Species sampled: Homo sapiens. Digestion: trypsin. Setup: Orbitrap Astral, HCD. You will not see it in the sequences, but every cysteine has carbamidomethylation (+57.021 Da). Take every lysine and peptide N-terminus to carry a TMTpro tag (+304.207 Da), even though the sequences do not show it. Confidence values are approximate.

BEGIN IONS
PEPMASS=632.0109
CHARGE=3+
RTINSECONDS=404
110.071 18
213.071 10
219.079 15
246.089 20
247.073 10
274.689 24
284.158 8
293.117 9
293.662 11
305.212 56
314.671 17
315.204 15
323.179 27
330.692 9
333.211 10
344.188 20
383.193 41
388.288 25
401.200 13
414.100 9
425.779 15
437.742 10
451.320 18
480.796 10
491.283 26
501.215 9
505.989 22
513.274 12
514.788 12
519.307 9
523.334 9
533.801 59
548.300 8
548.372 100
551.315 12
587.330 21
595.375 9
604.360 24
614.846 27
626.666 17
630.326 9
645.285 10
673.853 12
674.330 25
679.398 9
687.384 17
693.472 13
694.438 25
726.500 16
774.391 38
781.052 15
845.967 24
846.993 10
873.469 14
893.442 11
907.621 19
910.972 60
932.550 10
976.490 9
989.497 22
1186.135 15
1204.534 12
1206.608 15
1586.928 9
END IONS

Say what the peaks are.
451.32 (y(1)+ +K); 548.37 (y(2)+ +P); 274.69 (y(2)++); 491.28 (b(2)+ +GE); 548.30 (b(3)+ +G); 774.39 (b(5)+ +PE); 873.47 (b(6)+ +V); 305.21 (cleaved tag)

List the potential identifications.
GEGPEVDMNLPK
Confidence in the match: 0.99

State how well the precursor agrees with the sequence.
Compared with the calculated m/z (632.0127), the error amounts to -2.9 ppm.

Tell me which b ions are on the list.
b2, b3, b5 and b6.